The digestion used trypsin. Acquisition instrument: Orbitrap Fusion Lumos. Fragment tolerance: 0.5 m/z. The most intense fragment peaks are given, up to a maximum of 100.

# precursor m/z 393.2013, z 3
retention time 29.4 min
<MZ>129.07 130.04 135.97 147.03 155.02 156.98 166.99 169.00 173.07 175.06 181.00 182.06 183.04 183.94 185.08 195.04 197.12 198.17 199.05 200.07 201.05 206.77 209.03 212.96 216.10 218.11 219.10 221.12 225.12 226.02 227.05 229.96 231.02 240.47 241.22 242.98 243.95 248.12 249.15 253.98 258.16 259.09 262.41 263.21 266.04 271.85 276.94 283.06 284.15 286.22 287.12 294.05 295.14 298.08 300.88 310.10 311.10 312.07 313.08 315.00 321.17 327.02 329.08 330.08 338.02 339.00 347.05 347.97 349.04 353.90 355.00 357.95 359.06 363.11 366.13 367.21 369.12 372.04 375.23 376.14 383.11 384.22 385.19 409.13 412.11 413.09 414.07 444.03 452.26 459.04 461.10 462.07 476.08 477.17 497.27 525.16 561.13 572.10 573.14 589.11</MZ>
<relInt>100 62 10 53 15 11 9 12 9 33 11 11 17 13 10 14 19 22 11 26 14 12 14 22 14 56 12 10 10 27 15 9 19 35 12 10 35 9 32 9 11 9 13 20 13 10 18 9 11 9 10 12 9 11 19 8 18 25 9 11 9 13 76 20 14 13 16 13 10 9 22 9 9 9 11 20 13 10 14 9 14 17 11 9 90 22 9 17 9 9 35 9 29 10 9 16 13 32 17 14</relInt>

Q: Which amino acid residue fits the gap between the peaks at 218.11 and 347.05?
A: A residue mass of 129.04, that of glutamate (E), matches the observed gap of 128.94.

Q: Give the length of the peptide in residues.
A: Residue count: 10.

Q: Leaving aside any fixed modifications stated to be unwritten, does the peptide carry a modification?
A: Yes. Modification list: oxidation on M4.

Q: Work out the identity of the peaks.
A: y1-H2O 129.07 | y1 147.03 | b2 or y2-H2O 200.07 | y2 218.11 | b3 329.08 | y3 347.05 | y4 461.10 | y4 13C 462.07 | b4 476.08 | b4 13C 477.17 | y9^2+ 525.16

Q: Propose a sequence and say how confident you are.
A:
* KAEM(+15.99)LQNEAK: 99%

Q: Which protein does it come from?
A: Laminin subunit beta-1 (LAMB1, P07942), residues 1718 to 1727.

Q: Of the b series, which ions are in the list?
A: b3 and b4.

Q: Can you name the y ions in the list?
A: y1, y2, y3, y4 and y9.